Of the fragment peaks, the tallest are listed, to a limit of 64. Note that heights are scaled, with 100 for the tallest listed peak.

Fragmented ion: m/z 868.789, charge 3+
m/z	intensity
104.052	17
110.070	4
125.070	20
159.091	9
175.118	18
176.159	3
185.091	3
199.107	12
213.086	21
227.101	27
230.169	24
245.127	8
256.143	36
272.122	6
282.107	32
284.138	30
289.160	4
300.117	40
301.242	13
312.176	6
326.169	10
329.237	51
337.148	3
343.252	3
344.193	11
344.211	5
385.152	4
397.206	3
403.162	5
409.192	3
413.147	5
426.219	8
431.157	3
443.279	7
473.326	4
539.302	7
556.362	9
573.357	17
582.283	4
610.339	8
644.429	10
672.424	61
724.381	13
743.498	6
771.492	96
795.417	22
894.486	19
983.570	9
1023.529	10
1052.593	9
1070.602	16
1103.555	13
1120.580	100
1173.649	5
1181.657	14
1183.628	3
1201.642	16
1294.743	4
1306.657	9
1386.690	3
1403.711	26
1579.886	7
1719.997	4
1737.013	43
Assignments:
  175.118 y1
  312.176 y2
  426.219 y3
  539.302 y4
  610.339 y5
  724.381 y6
  795.417 y7
  894.486 y8
  1023.529 y9
  1120.580 y10
  1306.657 y11
  1403.711 y12
  329.237 b1
  573.357 b3
  672.424 b4
  771.492 b5
  983.570 b7
  1070.602 b8
  1201.642 b9
  409.192 y3-NH3
  1103.555 y10-NH3
  1386.690 y12-NH3
  1052.593 b8-H2O
  1183.628 b9-H2O
  301.242 a1
  644.429 a4
  743.498 a5
  1173.649 a9
  185.091 int. PD-CO
  199.107 int. PE-CO
  213.086 int. PD
  227.101 int. PE
  245.127 int. PF
  256.143 int. PW-CO
  282.107 int. PDS-H2O
  284.138 int. PW
  300.117 int. PDS
  326.169 int. PEV
  344.193 int. PFV
  397.206 int. PEVA
  431.157 int. PDSM
  582.283 int. PEVANA
  104.052 imm M
  110.070 imm H
  159.091 imm W
  230.169 tag ion
Likeliest peptide: (tmt)-VPFVVPDSMPWPEVANAINHR
Match probability: 99%
Close rivals: none close
Formula: C117[13C]4H183N30[15N]O31S | Calculated mass: 2603.3522 Da | Intensity explained: 85% | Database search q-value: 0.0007 | Source protein: Signal transducer and activator of transcription (NEMVEDRAFT_v1g241935, A7S084) | Protein positions: 517-537 | Organism: Nematostella vectensis | Measured neutral mass: 2603.345 Da

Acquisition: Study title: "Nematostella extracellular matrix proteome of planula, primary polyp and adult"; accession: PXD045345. Biological source: Nematostella vectensis. Experimental condition: material: decellularized mesoglea (extracellular matrix). Digestion: trypsin. Measured on Q Exactive.